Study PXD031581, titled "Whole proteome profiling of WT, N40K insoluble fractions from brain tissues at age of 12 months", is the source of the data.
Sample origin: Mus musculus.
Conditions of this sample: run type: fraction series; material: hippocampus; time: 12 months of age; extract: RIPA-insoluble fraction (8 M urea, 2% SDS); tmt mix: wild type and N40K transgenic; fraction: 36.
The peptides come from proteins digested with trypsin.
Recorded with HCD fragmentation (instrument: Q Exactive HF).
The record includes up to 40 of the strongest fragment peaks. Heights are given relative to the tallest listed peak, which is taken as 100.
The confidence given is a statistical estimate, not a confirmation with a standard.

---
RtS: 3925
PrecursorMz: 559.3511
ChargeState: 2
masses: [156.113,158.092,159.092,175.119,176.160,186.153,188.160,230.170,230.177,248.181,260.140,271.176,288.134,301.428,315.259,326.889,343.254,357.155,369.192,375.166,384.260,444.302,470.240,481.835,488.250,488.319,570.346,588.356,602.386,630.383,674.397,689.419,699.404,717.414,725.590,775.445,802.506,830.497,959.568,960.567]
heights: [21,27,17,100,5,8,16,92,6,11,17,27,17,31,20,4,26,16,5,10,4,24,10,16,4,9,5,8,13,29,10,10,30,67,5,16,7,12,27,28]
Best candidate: (tmt)-ITWSIIR
Confidence: 98%
Precursor mass error: +1.6 ppm | Intensity explained: 75% | Bond coverage: 6 of 6 | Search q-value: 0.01 | From protein: V-type proton ATPase catalytic subunit A (Atp6v1a, P50516) | Protein positions: 565-571 | Neutral mass: 1116.688 Da | Order taken from the database: none
Peak annotations:
175.119,y1
230.170,cleaved tag
717.414,b4
699.404,b4-H2O
630.383,b3
158.092,y1-NH3
271.176,y2-NH3
343.254,b1
444.302,b2
315.259,a1
159.092,imm W
288.134,TW internal
260.140,TW-CO internal
357.155,TWS-H2O internal
775.445,y6
602.386,a3
830.497,b5
689.419,a4
674.397,y5
375.166,TWS internal
488.319,y4
802.506,a5
384.260,y3-NH3
488.250,TWSI internal